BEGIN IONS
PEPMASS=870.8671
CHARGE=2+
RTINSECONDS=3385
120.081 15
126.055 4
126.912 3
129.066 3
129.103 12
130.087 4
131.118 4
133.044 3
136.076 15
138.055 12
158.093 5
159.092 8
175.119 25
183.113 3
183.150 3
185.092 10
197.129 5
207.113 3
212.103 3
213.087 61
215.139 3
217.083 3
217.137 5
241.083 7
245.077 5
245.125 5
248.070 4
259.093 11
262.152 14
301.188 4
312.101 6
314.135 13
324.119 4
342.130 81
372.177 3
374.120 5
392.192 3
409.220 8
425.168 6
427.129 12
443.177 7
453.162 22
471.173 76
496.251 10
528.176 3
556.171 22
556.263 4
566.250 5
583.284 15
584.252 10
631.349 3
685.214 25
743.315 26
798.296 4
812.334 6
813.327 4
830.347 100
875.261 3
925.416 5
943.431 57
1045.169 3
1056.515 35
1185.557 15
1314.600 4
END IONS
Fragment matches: 120.081 [imm(F)]; 133.044 [imm(C(cam))]; 158.093 [y1-NH3]; 175.119 [y1]; 185.092 [internal PD-CO]; 213.087 [internal PD]; 217.083 [internal DE-CO]; 241.083 [internal EE-H2O]; 245.077 [internal DE]; 245.125 [y2-NH3]; 248.070 [internal SC[+57.0215]]; 259.093 [internal EE]; 262.152 [y2]; 312.101 [b3]; 324.119 [internal PDE-H2O]; 342.130 [internal PDE]; 372.177 [internal EEL]; 374.120 [internal DEE]; 392.192 [y3-NH3]; 409.220 [y3]; 427.129 [b4]; 471.173 [internal PDEE]; 496.251 [y4]; 528.176 [a5]; 556.171 [b5]; 583.284 [y5]; 685.214 [b6]; 743.315 [y6]; 798.296 [b7]; 812.334 [y7-H2O]; 813.327 [y7-NH3]; 830.347 [y7]; 925.416 [y8-H2O]; 943.431 [y8]; 1056.515 [y9]; 1185.557 [y10]; 1314.600 [y11]
Plausible peptides:
* C[+39.9949]APDEELLSC[+57.0215]SSFSR: 70%
Precursor neutral mass: 1739.720 Da

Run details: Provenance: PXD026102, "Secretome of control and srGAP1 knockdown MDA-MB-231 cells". Species sampled: Homo sapiens. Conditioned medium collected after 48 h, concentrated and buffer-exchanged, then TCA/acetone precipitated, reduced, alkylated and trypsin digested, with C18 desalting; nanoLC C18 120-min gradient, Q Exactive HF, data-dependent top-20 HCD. Sample conditions: strain: MDA-MB-231; material: conditioned medium (secretome); health: breast cancer; time: 48 h conditioning. Digested with trypsin. The peptides were measured on Q Exactive HF.